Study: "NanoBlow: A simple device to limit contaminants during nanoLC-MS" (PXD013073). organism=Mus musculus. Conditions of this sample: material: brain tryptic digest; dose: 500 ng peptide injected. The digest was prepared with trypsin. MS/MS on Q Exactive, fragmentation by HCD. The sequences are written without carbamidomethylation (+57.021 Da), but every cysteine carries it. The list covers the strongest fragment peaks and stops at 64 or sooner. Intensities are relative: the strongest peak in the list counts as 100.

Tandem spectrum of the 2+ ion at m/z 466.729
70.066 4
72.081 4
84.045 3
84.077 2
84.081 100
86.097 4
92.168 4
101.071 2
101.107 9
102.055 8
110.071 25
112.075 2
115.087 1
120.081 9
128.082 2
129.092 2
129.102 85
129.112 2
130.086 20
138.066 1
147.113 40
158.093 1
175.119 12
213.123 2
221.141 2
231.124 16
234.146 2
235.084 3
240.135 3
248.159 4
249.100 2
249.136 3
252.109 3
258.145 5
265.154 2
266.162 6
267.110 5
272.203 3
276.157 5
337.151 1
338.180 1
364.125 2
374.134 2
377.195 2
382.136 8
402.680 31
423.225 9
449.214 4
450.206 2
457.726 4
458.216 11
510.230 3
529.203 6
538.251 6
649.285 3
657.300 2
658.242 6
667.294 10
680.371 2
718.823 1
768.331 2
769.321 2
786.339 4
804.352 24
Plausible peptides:
  KHEDFEK: near certain, 99%
Explained intensity: 82%; Bond coverage: 6 of 6; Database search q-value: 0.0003; From protein: Spectrin alpha chain, non-erythrocytic 1 (Sptan1, P16546); Species: Mus musculus; Neutral mass: 931.443 Da; Order not fixed by the main ion series: none
Peak annotations: 147.113 = y1; 276.157 = y2; 423.225 = y3; 538.251 = y4; 667.294 = y5; 804.352 = y6; 402.680 = y6^2; 266.162 = b2; 510.230 = b4; 657.300 = b5; 786.339 = b6; 129.102 = y1-H2O; 130.086 = y1-NH3; 258.145 = y2-H2O; 649.285 = y5-H2O; 249.136 = b2-NH3; 377.195 = b3-H2O; 768.331 = b6-H2O; 769.321 = b6-NH3; 101.107 = a1; 457.726 = prec-H2O^2; 458.216 = prec-NH3^2; 249.100 = internal-HE-H2O; 267.110 = internal-HE; 364.125 = internal-HED-H2O; 382.136 = internal-HED; 529.203 = internal-HEDF; 84.045 = immonium E-H2O; 84.081 = immonium K-NH3; 102.055 = immonium E; 110.071 = immonium H; 120.081 = immonium F